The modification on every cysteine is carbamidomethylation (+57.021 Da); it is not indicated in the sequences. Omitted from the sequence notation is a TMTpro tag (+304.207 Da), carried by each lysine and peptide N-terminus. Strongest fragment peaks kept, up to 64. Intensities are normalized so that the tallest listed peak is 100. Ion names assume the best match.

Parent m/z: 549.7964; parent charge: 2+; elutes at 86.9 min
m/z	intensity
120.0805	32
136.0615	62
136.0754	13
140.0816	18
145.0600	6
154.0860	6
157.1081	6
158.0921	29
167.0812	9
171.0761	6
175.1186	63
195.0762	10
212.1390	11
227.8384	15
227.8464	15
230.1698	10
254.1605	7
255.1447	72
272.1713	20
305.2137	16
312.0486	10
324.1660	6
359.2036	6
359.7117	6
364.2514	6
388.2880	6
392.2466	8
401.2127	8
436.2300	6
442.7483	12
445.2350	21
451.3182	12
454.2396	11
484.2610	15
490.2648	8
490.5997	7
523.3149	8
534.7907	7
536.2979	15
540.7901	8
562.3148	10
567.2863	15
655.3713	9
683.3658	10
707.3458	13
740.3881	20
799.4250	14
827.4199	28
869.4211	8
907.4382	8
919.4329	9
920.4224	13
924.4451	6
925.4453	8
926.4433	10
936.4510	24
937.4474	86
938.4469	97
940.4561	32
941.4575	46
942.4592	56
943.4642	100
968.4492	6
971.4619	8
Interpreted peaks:
120.0805  imm. F
157.1081  y1-H2O
158.0921  y1-NH3
175.1186  y1
254.1605  y2-H2O
255.1447  y2-NH3
272.1713  y2
305.2137  whole tag
359.2036  y3
364.2514  a1
392.2466  b1
536.2979  b3
540.7901  p-H2O²⁺
655.3713  a4
683.3658  b4
707.3458  y7
740.3881  b5
799.4250  a6
827.4199  b6
ID: SSGFGSPR (very strong, 99%)
Precursor error: -0.7 ppm; Protein: Pleckstrin homology domain-containing family G member 3 (PLEKHG3, A1L390); Organism: Homo sapiens; Order taken from the database: S2-G3

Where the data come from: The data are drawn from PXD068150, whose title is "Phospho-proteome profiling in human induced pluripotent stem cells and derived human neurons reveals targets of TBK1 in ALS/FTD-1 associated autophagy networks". Origin (species): Homo sapiens. Sample details: method: TMTpro 18-plex, Orbitrap HCD MS2. Protease for the digest: trypsin. MS/MS fragmentation: HCD.